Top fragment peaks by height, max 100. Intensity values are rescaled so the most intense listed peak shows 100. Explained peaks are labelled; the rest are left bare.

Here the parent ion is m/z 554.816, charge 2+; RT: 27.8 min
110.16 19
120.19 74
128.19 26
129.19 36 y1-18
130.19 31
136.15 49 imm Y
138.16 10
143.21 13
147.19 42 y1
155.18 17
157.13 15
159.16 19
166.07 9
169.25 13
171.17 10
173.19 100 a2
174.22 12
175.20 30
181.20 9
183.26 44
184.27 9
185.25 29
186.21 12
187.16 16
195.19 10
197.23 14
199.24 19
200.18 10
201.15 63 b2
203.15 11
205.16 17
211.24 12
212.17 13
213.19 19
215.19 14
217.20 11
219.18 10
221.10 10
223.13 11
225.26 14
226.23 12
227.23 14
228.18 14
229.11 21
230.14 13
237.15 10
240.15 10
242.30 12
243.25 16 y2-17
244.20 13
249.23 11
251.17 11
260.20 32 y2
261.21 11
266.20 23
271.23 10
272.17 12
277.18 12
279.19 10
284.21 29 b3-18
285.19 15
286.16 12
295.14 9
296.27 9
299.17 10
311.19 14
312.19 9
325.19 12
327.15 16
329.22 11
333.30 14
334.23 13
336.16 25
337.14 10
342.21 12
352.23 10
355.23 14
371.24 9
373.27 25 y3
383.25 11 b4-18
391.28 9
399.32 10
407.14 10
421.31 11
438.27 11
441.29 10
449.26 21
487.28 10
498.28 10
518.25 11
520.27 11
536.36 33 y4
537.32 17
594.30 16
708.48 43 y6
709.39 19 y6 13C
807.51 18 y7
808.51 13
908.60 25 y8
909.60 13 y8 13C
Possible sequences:
1) VTTVGDYILK, probability 0.99
Elemental formula: C51H85N11O16; Calculated monoisotopic mass: 1107.6176 Da; Matched intensity: 31%; Backbone bonds with an ion: 7 of 9; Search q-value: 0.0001; From protein: (S)-3-amino-2-methylpropionate transaminase (LOC408955, A0A7M7R6J8); Residues: 410-419

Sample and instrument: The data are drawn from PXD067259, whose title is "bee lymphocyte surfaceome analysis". The sample was taken from Apis mellifera. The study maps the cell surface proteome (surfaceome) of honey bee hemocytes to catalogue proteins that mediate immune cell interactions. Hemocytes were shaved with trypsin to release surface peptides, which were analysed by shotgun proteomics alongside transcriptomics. Sample conditions: material: hemocytes; extract: cell-surface tryptic shaving peptides. Digestion protease: trypsin. Fragmentation was carried out by HCD, with Orbitrap Exploris 240 as the instrument. Fragment masses are of low resolution, good to about 0.5 m/z.